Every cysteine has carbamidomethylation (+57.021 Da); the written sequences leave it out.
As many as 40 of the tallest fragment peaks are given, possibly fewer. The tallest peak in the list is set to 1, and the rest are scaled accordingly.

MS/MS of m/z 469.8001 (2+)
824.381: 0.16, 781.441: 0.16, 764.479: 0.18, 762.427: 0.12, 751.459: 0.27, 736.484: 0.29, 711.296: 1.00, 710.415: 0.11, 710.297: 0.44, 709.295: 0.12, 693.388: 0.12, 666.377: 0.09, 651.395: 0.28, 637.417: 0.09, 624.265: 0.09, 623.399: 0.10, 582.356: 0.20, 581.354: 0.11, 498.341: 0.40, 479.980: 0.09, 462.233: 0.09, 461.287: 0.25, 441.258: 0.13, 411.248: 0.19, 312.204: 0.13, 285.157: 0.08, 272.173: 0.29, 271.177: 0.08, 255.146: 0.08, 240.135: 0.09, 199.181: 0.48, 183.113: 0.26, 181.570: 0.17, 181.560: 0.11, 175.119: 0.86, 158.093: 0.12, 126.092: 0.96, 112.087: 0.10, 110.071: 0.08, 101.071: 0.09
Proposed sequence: K(+42.01)NRPIIR (prob. 98%)
Mods: acetylation on K1 | Precursor error: +3.7 ppm | Cleavages seen: 4 of 6 | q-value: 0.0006 | From protein: Ribose-phosphate pyrophosphokinase 1 (PRS1, P32895) | Position in protein: 222-228 | Species: Saccharomyces cerevisiae | Precursor neutral mass: 937.586 Da | Order not fixed by the main ion series: K1-N2, P4-I5
Fragment annotation:
824.381: 0.16 "unknown", 781.441: 0.16 "unknown", 764.479: 0.18 "b6", 762.427: 0.12 "unknown", 751.459: 0.27 "y6-NH3", 736.484: 0.29 "a6", 711.296: 1.00 "unknown", 710.415: 0.11 "unknown", 710.297: 0.44 "unknown", 709.295: 0.12 "unknown", 693.388: 0.12 "unknown", 666.377: 0.09 "unknown", 651.395: 0.28 "b5", 637.417: 0.09 "y5-NH3", 624.265: 0.09 "unknown", 623.399: 0.10 "a5", 582.356: 0.20 "unknown", 581.354: 0.11 "unknown", 498.341: 0.40 "y4", 479.980: 0.09 "unknown", 462.233: 0.09 "unknown", 461.287: 0.25 "p-NH3++", 441.258: 0.13 "b3", 411.248: 0.19 "unknown", 312.204: 0.13 "unknown", 285.157: 0.08 "b2", 272.173: 0.29 "unknown", 271.177: 0.08 "y2-NH3", 255.146: 0.08 "unknown", 240.135: 0.09 "unknown", 199.181: 0.48 "unknown", 183.113: 0.26 "unknown", 181.570: 0.17 "unknown", 181.560: 0.11 "unknown", 175.119: 0.86 "y1", 158.093: 0.12 "y1-NH3", 126.092: 0.96 "immonium K(ac)-NH3", 112.087: 0.10 "immonium R-NH3", 110.071: 0.08 "unknown", 101.071: 0.09 "unknown"

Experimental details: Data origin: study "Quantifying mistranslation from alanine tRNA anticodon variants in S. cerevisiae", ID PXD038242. The specimen is from Saccharomyces cerevisiae. Experimental condition: material: cells; medium: medium lacking leucine and uracil. The enzyme used for digestion was trypsin. Acquired on Orbitrap Eclipse with HCD.